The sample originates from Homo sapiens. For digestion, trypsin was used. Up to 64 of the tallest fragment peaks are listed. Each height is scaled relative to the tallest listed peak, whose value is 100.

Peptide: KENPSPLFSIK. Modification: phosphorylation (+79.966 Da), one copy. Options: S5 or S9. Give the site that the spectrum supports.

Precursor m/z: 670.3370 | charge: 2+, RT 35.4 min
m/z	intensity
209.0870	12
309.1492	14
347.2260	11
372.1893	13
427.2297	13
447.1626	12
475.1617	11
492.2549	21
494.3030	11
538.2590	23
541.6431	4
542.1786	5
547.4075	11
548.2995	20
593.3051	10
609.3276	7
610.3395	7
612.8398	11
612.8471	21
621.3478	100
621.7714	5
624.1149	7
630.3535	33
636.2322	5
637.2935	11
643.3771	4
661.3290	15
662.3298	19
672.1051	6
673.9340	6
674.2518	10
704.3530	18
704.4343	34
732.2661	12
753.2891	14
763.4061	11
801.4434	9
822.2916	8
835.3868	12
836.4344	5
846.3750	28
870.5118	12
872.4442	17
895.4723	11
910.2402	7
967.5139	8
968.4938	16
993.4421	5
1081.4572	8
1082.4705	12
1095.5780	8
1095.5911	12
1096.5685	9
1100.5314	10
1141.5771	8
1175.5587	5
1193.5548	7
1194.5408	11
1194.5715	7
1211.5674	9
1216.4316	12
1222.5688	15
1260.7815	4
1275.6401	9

Site: S5. Peptide: KENPS(ph)PLFSIK. Take y3 at 347.2260, y6 at 704.4343 and b7 at 846.3750: this evidence fits S5 and not S9.

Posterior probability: 99%
Marked peaks: 621.3478 (precursor-H3PO4 2+), 704.4343 (y6), 846.3750 (b7), 538.2590 (b5-H3PO4), 548.2995 (b10-H3PO4 2+), 968.4938 (y8), 661.3290 (precursor-H2O 2+), 372.1893 (b3), 870.5118 (y8-H3PO4), 347.2260 (y3), 1194.5408 (y10-NH3), 494.3030 (y4), 895.4723 (b8-H3PO4), 1211.5674 (y10), 1095.5780 (b10-H3PO4), 1193.5548 (b10), 993.4421 (b8), 1175.5587 (b10-H2O), 636.2322 (b5)